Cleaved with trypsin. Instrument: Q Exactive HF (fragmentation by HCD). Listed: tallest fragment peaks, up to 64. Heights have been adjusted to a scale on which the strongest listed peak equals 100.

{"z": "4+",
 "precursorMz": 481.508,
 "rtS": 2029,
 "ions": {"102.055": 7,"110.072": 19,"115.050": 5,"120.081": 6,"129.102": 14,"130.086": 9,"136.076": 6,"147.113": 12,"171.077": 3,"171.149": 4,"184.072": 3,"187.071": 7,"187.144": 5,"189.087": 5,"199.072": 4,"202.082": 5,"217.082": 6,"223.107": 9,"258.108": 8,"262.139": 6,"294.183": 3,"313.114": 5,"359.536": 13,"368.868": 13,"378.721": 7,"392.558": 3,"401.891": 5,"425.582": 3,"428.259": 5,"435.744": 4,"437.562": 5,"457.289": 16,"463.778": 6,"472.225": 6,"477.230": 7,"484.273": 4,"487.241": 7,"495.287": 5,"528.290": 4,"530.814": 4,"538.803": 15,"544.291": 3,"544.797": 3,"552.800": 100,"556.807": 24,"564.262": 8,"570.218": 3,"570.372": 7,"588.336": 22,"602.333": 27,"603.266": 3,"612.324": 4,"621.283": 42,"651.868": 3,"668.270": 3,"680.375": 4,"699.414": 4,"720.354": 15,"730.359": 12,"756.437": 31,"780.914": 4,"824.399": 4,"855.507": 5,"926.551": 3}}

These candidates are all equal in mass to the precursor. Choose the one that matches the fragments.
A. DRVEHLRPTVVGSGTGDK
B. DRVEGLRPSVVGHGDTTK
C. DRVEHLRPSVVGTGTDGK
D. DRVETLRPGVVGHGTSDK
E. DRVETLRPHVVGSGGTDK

E, peptide DRVETLRPHVVGSGGTDK.

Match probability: 0.99
Peak assignments:
102.055	immonium E
110.072	immonium H
115.050	internal GG
129.102	y1-H2O
130.086	y1-NH3
147.113	y1
184.072	internal GSG-H2O
189.087	internal TD-CO
199.072	internal TD-H2O
202.082	internal GSG
217.082	internal TD
262.139	y2
368.868	b9³⁺
401.891	b10³⁺
435.744	b7²⁺
477.230	y5
484.273	b8²⁺
544.291	b9-NH3²⁺
544.797	b9-NH3²⁺+i
552.800	b9²⁺
564.262	y6
602.333	b10²⁺
621.283	y7
651.868	b11²⁺
680.375	b12²⁺
720.354	y8
780.914	b15²⁺